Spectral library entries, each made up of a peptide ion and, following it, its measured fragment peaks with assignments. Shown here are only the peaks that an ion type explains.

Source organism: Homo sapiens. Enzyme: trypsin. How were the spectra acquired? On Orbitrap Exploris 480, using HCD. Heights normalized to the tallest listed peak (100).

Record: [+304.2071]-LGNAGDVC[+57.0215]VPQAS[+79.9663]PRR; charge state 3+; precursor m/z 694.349
MZ=832.448|INT=100 b6 / MZ=793.443|INT=83 y7-98 / MZ=661.688|INT=63 p-98^3 / MZ=397.225|INT=52 y7-98^2 / MZ=589.363|INT=42 b3 / MZ=931.518|INT=34 b7 /
MZ=576.309|INT=31 y10-98^2 / MZ=175.119|INT=27 y1 / MZ=1091.547|INT=20 b8 / MZ=305.214|INT=19 intact tag / MZ=891.419|INT=17 y7 / MZ=660.398|INT=16 b4 /
MZ=418.299|INT=15 b1 / MZ=717.422|INT=14 b5 / MZ=1052.545|INT=10 y9-98 / MZ=428.273|INT=9 y3 / MZ=892.513|INT=9 y8-98 / MZ=1151.609|INT=8 y10-98 /
MZ=568.333|INT=8 y5-98 / MZ=783.384|INT=7 y15-98^2 / MZ=446.759|INT=7 y8-98^2 / MZ=226.118|INT=7 int PQ / MZ=475.317|INT=7 b2 / MZ=214.640|INT=7 y3^2 /
MZ=112.087|INT=6 Imm-R-17 / MZ=1190.609|INT=6 b9 / MZ=244.093|INT=6 int AGD / MZ=696.390|INT=6 y6-98 / MZ=260.107|INT=5 int VC[+57.0215] / MZ=526.775|INT=5 y9-98^2 /
MZ=700.398|INT=5 b5-17 / MZ=232.112|INT=4 int VC[+57.0215]-28 / MZ=815.425|INT=4 b6-17 / MZ=284.670|INT=4 y5-98^2 / MZ=662.336|INT=4 y12-98^2
Conf.: firm, 99%

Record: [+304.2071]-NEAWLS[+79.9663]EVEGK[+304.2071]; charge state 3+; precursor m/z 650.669
MZ=619.335|INT=100 b3 / MZ=508.341|INT=59 y2 / MZ=805.417|INT=54 b4 / MZ=637.384|INT=53 y3 / MZ=159.092|INT=39 Imm-W / MZ=451.319|INT=34 y1 /
MZ=548.300|INT=25 b2 / MZ=305.215|INT=16 intact tag / MZ=777.419|INT=14 a4 / MZ=591.342|INT=10 a3 / MZ=987.519|INT=9 b6-98 / MZ=520.306|INT=8 a2 /
MZ=736.455|INT=7 y4 / MZ=1116.570|INT=7 b7-98 / MZ=419.258|INT=7 b1 / MZ=918.504|INT=5 b5
Conf.: firm, 99%

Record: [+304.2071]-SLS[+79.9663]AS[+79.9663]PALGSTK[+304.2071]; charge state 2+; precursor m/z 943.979
MZ=978.600|INT=100 y7 M+1 / MZ=977.596|INT=88 y7 / MZ=696.422|INT=85 y4 / MZ=451.320|INT=71 y1 / MZ=392.247|INT=69 b1 / MZ=574.351|INT=60 b3-98 /
MZ=305.215|INT=53 intact tag / MZ=505.332|INT=39 b2 / MZ=552.368|INT=32 y2 / MZ=645.390|INT=32 b4-98 / MZ=809.511|INT=30 y5 / MZ=812.389|INT=29 b5-98 /
MZ=639.401|INT=25 y3 / MZ=959.588|INT=13 y7-18 / MZ=364.251|INT=11 a1 / MZ=1046.617|INT=10 y8-98 / MZ=599.810|INT=10 y9-17^2
Conf.: firm, 99%

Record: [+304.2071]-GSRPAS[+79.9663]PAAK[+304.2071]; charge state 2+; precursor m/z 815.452
MZ=766.465|INT=100 p-98^2 / MZ=842.481|INT=42 b6-98 / MZ=690.447|INT=23 y4 / MZ=605.369|INT=11 b3 / MZ=451.320|INT=8 y1 / MZ=522.358|INT=6 y2 /
MZ=745.465|INT=5 a5 / MZ=305.215|INT=4 intact tag / MZ=927.563|INT=4 y7-98 / MZ=759.470|INT=4 y5-98 / MZ=773.460|INT=4 b5 / MZ=685.391|INT=3 b4-17 /
MZ=1081.613|INT=2 b9-98 / MZ=1010.569|INT=2 b8-98 / MZ=593.397|INT=2 y3 / MZ=588.342|INT=1 b3-17 / MZ=577.376|INT=1 a3 / MZ=1179.591|INT=1 b9 /
MZ=672.433|INT=1 y4-18 / MZ=1108.546|INT=1 b8
Conf.: firm, 99%

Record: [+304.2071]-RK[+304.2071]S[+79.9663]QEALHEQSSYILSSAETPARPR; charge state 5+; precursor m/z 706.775
MZ=818.431|INT=100 y15^2 M+1 / MZ=592.823|INT=86 y11^2 / MZ=110.071|INT=84 Imm-H / MZ=817.929|INT=79 y15^2 / MZ=882.459|INT=77 y16^2 M+1 / MZ=946.979|INT=60 y17^2 M+1 /
MZ=649.366|INT=59 y12^2 / MZ=536.281|INT=58 y10^2 / MZ=349.209|INT=55 y6^2 / MZ=820.444|INT=53 b15^3 / MZ=881.958|INT=53 y16^2 / MZ=774.914|INT=51 y14^2 M+1 /
MZ=596.364|INT=47 y5 / MZ=774.413|INT=47 y14^2 / MZ=730.897|INT=45 y13^2 / MZ=946.477|INT=40 y17^2 / MZ=136.076|INT=34 Imm-Y / MZ=579.337|INT=34 y5-17 /
MZ=702.435|INT=31 b7-98^2 / MZ=272.172|INT=29 y2 / MZ=873.449|INT=29 y16-17^2 / MZ=1054.528|INT=28 y10-17 / MZ=1071.553|INT=26 y10 / MZ=1015.512|INT=26 y18^2 M+1 /
MZ=697.407|INT=23 y6 / MZ=680.380|INT=23 y6-17 / MZ=809.427|INT=23 y7-17 / MZ=481.824|INT=22 b3-98^2 / MZ=298.685|INT=21 y5^2 / MZ=937.975|INT=20 y17-17^2 /
MZ=589.986|INT=20 b9^3 / MZ=751.423|INT=19 b7^2 / MZ=645.894|INT=19 b6-98^2 / MZ=546.971|INT=18 b8^3 / MZ=632.672|INT=18 b10^3 / MZ=492.765|INT=17 y9^2 /
MZ=687.179|INT=17 p-98^5 / MZ=175.119|INT=17 y1 / MZ=703.376|INT=16 p-17^5 / MZ=967.498|INT=16 y9-17 / MZ=463.590|INT=15 b6^3 / MZ=770.967|INT=15 b8-98^2 /
MZ=1167.613|INT=15 y11-17 / MZ=1015.010|INT=13 y18^2 / MZ=694.879|INT=13 b6^2 / MZ=835.490|INT=12 b9-98^2 / MZ=1184.638|INT=12 y11
Conf.: firm, 99%